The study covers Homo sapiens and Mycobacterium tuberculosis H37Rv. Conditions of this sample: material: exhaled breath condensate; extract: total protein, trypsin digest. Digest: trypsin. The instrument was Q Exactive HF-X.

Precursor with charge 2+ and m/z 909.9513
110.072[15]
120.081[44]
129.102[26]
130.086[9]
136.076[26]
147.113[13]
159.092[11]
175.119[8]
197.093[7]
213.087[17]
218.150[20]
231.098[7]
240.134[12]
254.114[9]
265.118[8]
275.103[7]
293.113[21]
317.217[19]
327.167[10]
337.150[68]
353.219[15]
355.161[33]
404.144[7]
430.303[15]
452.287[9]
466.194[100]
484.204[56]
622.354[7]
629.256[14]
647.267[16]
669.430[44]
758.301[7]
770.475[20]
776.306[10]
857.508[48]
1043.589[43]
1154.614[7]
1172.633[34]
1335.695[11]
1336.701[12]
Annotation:
147.113  y_1 +K
218.150  y_2 +A
317.217  y_3 +V
430.303  y_4 +L
669.430  y_7 +PAA
770.475  y_8 +T
857.508  y_9 +S
1043.589  y_10 +W
1172.633  y_11 +E
1335.695  y_12 +Y
197.093  b_2 +VN(-17.03)
254.114  b_3 +G
355.161  b_4 +T
484.204  b_5 +E
647.267  b_6 +Y
776.306  b_7 +E
129.102  y_1-H2O
130.086  y_1-NH3
1154.614  y_11-H2O
337.150  b_4-H2O
466.194  b_5-H2O
629.256  b_6-H2O
758.301  b_7-H2O
327.167  a_4
213.087  int. TE-H2O
231.098  int. TE
240.134  int. PAA
265.118  int. EY-CO
275.103  int. EY-H2O
293.113  int. EY
353.219  int. PAAL
452.287  int. PAALV
136.076  immonium Y
159.092  immonium W
1336.701  y_12 iso1
Sequence: VN(-17.03)GTEYEWSTPAALVAK, 75%
Precursor neutral mass: 1817.888 Da